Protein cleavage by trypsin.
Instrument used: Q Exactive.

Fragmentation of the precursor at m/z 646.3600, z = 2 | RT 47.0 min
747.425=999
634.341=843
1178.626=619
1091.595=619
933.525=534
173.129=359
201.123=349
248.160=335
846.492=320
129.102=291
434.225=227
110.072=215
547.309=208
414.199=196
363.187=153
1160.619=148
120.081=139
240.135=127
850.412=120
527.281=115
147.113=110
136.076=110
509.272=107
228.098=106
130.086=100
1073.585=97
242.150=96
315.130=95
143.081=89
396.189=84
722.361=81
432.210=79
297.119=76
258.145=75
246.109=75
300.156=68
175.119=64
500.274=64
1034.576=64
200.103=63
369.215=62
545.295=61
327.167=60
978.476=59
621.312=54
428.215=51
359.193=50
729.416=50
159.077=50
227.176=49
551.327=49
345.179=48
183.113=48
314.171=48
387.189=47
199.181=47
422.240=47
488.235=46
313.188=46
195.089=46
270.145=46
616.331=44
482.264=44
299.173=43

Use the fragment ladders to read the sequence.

Precursor: m/z 646.3600; charge: 2+; neutral mass: 1290.705 Da.

We read the y series from the C-terminus, starting from water plus a proton (19.018):
y1 147.113: +128.095 = K
y2 248.160: +101.047 = T
y3 363.187: +115.027 = D
y4 434.225: +71.038 = A
y5 547.309: +113.084 = L/I
y6 634.341: +87.032 = S
y7 747.425: +113.084 = L/I
y8 846.492: +99.067 = V
y9 933.525: +87.033 = S
y10 1034.576: +101.051 = T
y11 1091.595: +57.019 = G
y12 1178.626: +87.031 = S
MH+ - last y ion: 113.09 = L/I

We read the b series from the N-terminus, starting from a proton (1.007):
b2 201.123: +200.116 = a gap (could be L/I + S, or T + V, in either order)
b3 258.145: +57.022 = G
b4 359.193: +101.048 = T
b6 545.295: +186.102 = a gap (could be S + V, in either order)

The peptide in the match is ISGTSVISLADTK, at 1290.703 Da by calculation. The ladders do not distinguish L from I.

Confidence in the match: very high
Assigned peaks: 147.113 (y1), 248.160 (y2), 363.187 (y3), 434.225 (y4), 547.309 (y5), 634.341 (y6), 747.425 (y7), 846.492 (y8), 933.525 (y9), 1034.576 (y10), 1091.595 (y11), 1178.626 (y12), 201.123 (b2), 258.145 (b3), 359.193 (b4), 545.295 (b6), 129.102 (y1-H2O), 130.086 (y1-NH3), 345.179 (y3-H2O), 616.331 (y6-H2O), 729.416 (y7-H2O), 509.272 (y10-NH3^2+), 1073.585 (y11-H2O), 1160.619 (y12-H2O), 183.113 (b2-H2O), 240.135 (b3-H2O), 428.215 (b5-H2O), 527.281 (b6-H2O), 173.129 (a2), 159.077 (int(GT)), 228.098 (int(SGT-H2O)), 246.109 (int(SGT)), 300.156 (int(LAD)), 387.189 (int(SLAD))